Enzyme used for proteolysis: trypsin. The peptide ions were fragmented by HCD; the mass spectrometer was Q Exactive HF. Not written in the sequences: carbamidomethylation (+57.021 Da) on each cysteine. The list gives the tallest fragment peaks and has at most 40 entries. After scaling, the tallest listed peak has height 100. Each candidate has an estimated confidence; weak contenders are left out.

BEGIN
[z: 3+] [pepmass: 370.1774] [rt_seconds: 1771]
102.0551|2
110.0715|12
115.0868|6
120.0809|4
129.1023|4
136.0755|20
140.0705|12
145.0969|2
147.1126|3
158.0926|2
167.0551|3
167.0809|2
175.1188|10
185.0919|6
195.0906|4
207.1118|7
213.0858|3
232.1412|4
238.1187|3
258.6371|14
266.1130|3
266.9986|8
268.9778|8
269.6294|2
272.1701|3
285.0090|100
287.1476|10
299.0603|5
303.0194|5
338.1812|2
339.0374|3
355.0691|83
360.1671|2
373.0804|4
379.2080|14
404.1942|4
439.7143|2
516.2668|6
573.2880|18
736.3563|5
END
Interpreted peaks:
| m/z | ion |
|---|---|
| 175.1188 | y1 +R |
| 232.1412 | y2 +G |
| 379.2080 | y3 +F |
| 516.2668 | y4 +H |
| 258.6371 | y4++ |
| 573.2880 | y5 +G |
| 287.1476 | y5++ |
| 736.3563 | y6 +Y |
| 404.1942 | y7++ +A |
| 439.7143 | y8++ +A |
| 158.0926 | y1-NH3 |
| 360.1671 | y6-NH3++ |
| 213.0858 | b2-H2O |
| 102.0551 | a1 |
| 110.0715 | imm. H |
| 120.0809 | imm. F |
| 136.0755 | imm. Y |
ID: ETAAYGHFGR, near certain
Mods: none
Elemental formula: C49H69N15O15
Bonds covered: 8 of 9
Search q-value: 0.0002
Observed mass: 1107.510 Da